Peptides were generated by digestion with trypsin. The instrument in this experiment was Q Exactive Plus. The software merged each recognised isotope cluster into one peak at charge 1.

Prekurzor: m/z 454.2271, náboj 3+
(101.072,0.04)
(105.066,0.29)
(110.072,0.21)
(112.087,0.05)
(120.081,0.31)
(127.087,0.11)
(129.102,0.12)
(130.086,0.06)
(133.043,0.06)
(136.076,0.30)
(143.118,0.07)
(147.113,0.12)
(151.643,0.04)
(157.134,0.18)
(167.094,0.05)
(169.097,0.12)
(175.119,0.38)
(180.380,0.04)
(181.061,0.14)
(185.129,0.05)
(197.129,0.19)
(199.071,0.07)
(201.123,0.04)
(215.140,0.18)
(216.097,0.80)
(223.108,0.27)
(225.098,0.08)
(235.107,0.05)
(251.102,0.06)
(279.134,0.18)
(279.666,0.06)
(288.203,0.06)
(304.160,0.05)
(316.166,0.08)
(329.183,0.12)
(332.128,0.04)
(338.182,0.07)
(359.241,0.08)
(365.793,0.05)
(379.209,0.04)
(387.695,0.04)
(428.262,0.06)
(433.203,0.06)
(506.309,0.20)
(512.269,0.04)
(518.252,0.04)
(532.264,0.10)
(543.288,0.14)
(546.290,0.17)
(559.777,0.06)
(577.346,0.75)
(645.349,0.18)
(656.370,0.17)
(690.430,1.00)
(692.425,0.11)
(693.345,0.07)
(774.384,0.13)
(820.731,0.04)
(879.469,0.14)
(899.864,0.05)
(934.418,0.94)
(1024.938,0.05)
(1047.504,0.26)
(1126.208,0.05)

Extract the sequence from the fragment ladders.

The precursor at m/z 454.2271 with charge 3+ has a neutral mass of 1359.659 Da.

y ions in order from the C-terminus, measured from water plus a proton (19.018):
y1 175.119: +156.101 = R
y2 338.182: +163.063 = Y
y3 532.264: +194.082 = H(+57.02)
y4 645.349: +113.085 = L/I
y5 774.384: +129.035 = E
y6 934.418: +160.034 = C(+57.02)
y7 1047.504: +113.086 = L/I
The whole peptide (MH+) lies 313.16 above the last y ion, matching a gap, left open

Partial sequence: (313.16 Da)LC[+57.0215]ELH[+57.0215]YR. L is written for L/I.

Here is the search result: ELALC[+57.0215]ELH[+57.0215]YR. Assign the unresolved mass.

313.16 = ELA (calculated 313.164)
Peptide mass: 1359.661 Da (calculated).

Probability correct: 90%
Marked peaks:
934.418,y6
175.119,y1
136.076,imm. Y
1047.504,y7
110.072,imm. H
645.349,y4
215.140,a2
774.384,y5
532.264,y3
338.182,y2
133.043,imm. C(cam)
559.777,y8++
112.087,imm. R-NH3
387.695,y5++